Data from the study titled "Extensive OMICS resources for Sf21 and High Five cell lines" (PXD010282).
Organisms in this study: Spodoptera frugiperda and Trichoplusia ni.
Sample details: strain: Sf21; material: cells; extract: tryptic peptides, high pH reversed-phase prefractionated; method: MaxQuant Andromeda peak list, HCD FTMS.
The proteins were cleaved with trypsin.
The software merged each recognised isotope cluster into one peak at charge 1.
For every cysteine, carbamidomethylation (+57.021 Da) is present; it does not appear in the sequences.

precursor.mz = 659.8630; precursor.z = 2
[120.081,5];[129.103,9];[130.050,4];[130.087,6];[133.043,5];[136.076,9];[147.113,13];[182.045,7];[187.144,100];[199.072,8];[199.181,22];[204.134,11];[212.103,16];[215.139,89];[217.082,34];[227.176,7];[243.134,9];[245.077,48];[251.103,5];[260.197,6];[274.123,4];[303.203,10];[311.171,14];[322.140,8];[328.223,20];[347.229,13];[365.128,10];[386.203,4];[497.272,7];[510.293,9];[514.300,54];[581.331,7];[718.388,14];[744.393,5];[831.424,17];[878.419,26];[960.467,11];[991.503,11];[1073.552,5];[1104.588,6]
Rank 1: TIIICGFPNVGK
Certainty: confident
Mods: only the fixed ones
Molecular formula: C60H99N15O16S
Calculated mass: 1317.7115 Da
Error: -0.0 ppm
Cleavages seen: 8 of 11
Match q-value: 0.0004
Annotated peaks: y1 at 147.11, y2 at 204.13, y3 at 303.20, y5 at 514.30, y7 at 718.39, y8 at 878.42, y9 at 991.50, y10 at 1104.59, b2 at 215.14, b3 at 328.22, y1-H2O at 129.10, y1-NH3 at 130.09, y5-NH3 at 497.27, a2 at 187.14, II-CO internal at 199.18, PN internal at 212.10, II internal at 227.18, IC internal at 274.12, PNV internal at 311.17, CGF internal at 365.13, F immonium at 120.08, C(cam) immonium at 133.04